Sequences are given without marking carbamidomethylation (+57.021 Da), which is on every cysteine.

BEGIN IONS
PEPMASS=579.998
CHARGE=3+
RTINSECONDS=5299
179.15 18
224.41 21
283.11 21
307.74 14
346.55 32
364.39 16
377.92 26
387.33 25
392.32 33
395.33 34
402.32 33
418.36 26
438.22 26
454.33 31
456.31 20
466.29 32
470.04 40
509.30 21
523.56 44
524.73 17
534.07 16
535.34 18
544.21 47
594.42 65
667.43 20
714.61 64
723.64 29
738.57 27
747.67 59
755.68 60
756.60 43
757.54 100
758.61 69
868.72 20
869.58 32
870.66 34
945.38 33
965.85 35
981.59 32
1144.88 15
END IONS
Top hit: LITNIAEIIYQATFK
Conf.: 99%
Chemical formula: C82H132N18O23 | Monoisotopic mass: 1736.9713 Da | Share of listed intensity explained: 29% | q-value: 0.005 | Measured neutral mass: 1736.972 Da
Explained peaks: 757.54: y6, 594.42: y5, 755.68: b7, 870.66: y7, 395.33: y3, 981.59: b9, 466.29: y4, 868.72: b8, 1144.88: b10

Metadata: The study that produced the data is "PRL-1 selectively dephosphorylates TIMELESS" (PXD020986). Sample: Drosophila melanogaster. Sample conditions: strain: S2; material: cells, immunoprecipitated gel band. The proteins had been digested by trypsin. These are CID spectra acquired on LTQ Orbitrap Elite. Fragment m/z values are accurate only to about 0.5.